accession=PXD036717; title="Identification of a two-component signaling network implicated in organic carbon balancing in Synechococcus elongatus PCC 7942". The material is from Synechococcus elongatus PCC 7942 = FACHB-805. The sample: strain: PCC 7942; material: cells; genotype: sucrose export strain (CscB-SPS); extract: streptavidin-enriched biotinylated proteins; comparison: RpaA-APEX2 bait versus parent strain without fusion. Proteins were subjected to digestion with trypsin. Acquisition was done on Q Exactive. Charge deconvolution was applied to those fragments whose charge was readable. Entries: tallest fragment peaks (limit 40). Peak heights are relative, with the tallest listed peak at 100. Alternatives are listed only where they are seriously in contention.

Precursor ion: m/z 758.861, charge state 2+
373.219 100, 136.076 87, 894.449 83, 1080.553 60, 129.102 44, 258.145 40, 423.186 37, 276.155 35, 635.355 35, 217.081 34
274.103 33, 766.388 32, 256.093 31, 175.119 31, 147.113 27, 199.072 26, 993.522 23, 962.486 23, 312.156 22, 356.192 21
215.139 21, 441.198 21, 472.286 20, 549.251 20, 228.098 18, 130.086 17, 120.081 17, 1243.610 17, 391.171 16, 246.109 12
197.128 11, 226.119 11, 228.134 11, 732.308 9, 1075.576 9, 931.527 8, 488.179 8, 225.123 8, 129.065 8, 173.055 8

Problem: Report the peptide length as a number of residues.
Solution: The peptide has 13 residues.

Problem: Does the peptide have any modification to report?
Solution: No modification to report.

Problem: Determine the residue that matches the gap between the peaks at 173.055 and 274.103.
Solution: Observed 101.048, residue mass 101.048, matched to threonine (T).

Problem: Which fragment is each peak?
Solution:
175.12 → y1+
373.22 → y3+
472.29 → y4+
635.36 → y5+
766.39 → y6+
894.45 → y7+
993.52 → y8+
1080.55 → y9+
1243.61 → y10+
173.06 → b2+
274.10 → b3+
356.19 → y3-NH3+
256.09 → b3-H2O+
246.11 → a3+
197.13 → int. VP
228.13 → int. VQ
136.08 → Y immonium

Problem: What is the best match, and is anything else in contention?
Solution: {"DGTYSVQMYVPTR": "99%"}

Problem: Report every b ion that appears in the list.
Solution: b2 and b3.

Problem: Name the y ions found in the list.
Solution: y1, y3, y4, y5, y6, y7, y8, y9 and y10.